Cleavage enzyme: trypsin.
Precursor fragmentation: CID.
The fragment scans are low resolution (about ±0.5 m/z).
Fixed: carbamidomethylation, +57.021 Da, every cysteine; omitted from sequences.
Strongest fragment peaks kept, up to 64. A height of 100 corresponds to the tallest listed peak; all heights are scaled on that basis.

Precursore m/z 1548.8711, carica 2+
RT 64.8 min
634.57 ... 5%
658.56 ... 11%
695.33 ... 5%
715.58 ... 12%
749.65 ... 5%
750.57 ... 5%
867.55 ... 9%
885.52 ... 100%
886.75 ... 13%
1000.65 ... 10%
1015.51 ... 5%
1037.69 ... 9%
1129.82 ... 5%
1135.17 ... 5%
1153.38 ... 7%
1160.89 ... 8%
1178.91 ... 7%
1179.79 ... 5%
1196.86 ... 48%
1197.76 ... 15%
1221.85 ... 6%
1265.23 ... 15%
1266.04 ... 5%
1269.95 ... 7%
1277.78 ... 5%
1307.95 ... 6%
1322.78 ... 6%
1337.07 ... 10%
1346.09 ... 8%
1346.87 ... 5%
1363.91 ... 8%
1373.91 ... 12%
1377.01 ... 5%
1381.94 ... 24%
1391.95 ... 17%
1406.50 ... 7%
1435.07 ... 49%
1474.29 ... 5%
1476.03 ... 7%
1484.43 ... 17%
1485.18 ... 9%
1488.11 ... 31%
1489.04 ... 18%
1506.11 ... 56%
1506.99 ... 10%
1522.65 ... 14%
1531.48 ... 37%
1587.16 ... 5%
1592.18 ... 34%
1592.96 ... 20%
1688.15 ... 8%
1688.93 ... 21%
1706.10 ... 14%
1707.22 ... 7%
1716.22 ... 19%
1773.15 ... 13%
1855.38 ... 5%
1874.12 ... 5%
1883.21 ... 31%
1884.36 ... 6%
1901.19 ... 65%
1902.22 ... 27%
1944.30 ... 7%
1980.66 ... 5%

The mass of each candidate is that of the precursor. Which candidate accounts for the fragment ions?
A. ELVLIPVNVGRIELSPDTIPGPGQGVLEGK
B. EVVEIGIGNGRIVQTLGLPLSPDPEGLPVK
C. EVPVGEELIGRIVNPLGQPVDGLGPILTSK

Answer: C
b and y ions matched to peaks: 3 for A, 7 for B and 22 for C.

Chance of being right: 99%
Ion assignments: 658.56 (y6); 715.58 (y7); 885.52 (y9); 1000.65 (y10); 1196.86 (y12); 1381.94 (y14); 1592.18 (y16); 1706.10 (y17); 1037.69 (y20++); 1337.07 (y26++); 1435.07 (y28++); 1484.43 (y29++); 1391.95 (b13); 1506.11 (b14); 1716.22 (b16); 1773.15 (b17); 1901.19 (b18); 1178.91 (y12-H2O); 1307.95 (y13-NH3); 1373.91 (b13-H2O); 1488.11 (b14-H2O); 1883.21 (b18-H2O); 1363.91 (a13 or y14-H2O); 1688.15 (a16 or y17-H2O); 1197.76 (y12 M+1); 1506.99 (b14 M+1); 1707.22 (y17 M+1); 1884.36 (b18-H2O M+1); 1902.22 (b18 M+1)